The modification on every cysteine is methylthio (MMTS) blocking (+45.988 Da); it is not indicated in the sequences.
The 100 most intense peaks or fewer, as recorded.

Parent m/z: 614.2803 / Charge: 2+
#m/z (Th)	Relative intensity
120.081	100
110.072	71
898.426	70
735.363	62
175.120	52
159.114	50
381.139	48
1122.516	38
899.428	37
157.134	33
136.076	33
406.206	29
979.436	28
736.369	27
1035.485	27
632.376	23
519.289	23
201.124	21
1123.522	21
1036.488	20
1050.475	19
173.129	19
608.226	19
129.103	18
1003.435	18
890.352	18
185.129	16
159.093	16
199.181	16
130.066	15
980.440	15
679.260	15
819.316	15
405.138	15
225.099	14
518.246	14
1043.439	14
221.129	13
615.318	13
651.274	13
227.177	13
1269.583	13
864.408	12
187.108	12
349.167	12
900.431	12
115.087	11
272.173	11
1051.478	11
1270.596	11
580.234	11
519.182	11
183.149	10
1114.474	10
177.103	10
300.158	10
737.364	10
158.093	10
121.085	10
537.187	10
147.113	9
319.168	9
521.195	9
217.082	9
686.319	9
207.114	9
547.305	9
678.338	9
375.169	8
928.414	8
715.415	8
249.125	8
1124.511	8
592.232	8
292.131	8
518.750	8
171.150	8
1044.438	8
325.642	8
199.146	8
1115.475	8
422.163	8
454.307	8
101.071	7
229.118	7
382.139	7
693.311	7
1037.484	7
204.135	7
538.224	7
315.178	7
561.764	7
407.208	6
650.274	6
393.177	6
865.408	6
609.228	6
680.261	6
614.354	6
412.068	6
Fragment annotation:
m/z 175.120: y1
m/z 319.168: y3
m/z 406.206: y4
m/z 519.289: y5
m/z 632.376: y6
m/z 928.414: y8
m/z 1043.439: y9
m/z 1114.474: y10
m/z 185.129: b2
m/z 300.158: b3
m/z 158.093: y1-NH3
m/z 715.415: y7-CH4SO
m/z 864.408: y8-CH4SO
m/z 979.436: y9-CH4SO
m/z 1050.475: y10-CH4SO
m/z 157.134: a2
m/z 407.208: y4 M+1
m/z 865.408: y8-CH4SO M+1
m/z 980.440: y9-CH4SO M+1
m/z 1044.438: y9 M+1
m/z 1051.478: y10-CH4SO M+1
m/z 1115.475: y10 M+1
Candidates, best first: {"IADCM[Oxidation]LISGSR": "99%"}
Precursor mass error: +0.2 ppm
Order taken from the database: C4-M5, G9-S10

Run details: Source species: Saccharomyces cerevisiae. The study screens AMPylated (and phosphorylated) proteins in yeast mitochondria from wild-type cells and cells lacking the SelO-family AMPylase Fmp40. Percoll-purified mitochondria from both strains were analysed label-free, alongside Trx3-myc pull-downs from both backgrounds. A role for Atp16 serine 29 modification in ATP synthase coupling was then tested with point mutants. Conditions of this sample: material: mitochondria; method: Orbitrap Exploris 480, DDA positive mode. The proteins were cleaved with trypsin.